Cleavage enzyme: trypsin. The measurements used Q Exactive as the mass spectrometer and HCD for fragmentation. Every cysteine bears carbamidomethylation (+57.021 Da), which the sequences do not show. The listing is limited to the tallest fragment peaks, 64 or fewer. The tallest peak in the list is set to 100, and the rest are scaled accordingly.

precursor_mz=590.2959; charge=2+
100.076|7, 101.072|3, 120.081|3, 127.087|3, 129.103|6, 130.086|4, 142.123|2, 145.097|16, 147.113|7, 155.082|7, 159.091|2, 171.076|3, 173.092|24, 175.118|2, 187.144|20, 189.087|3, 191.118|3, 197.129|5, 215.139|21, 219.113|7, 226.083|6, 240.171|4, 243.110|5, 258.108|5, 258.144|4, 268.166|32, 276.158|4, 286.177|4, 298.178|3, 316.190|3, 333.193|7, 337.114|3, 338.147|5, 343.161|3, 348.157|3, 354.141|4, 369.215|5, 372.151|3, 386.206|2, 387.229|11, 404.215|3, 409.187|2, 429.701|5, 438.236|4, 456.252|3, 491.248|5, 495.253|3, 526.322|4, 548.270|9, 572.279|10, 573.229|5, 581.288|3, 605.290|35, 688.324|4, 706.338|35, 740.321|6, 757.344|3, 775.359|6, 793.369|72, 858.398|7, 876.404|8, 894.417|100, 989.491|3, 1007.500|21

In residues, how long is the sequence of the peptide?
12 residues long.

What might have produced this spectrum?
{"ATITSTGGSQEK": "confident"}

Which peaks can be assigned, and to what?
147.113 [y1]; 276.158 [y2]; 404.215 [y3]; 491.248 [y4]; 548.270 [y5]; 605.290 [y6]; 706.338 [y7]; 793.369 [y8]; 894.417 [y9]; 1007.500 [y10]; 173.092 [b2]; 286.177 [b3]; 129.103 [y1-H2O]; 130.086 [y1-NH3]; 258.144 [y2-H2O]; 386.206 [y3-H2O]; 688.324 [y7-H2O]; 775.359 [y8-H2O]; 876.404 [y9-H2O]; 989.491 [y10-H2O]; 495.253 [y10-H2O++]; 155.082 [b2-H2O]; 268.166 [b3-H2O]; 369.215 [b4-H2O]; 145.097 [a2]; 581.288 [precursor-H2O++]; 171.076 [int(TS-H2O)]; 187.144 [int(TI-CO)]; 189.087 [int(TS)]; 197.129 [int(TI-H2O)]; 215.139 [int(TI)]; 258.108 [int(QE)]; 298.178 [int(TIT-H2O)]; 316.190 [int(TIT)]; 101.072 [immonium Q]

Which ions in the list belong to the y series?
y1, y2, y3, y4, y5, y6, y7, y8, y9 and y10.

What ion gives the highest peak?
Peak m/z 894.417 -> y9: the last 9 residues (TSTGGSQEK), charge 1+.

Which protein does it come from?
Leucyl-cystinyl aminopeptidase (LNPEP, A0A8V0YL83, Gallus gallus), residues 229 to 240.

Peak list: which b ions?
b2 and b3.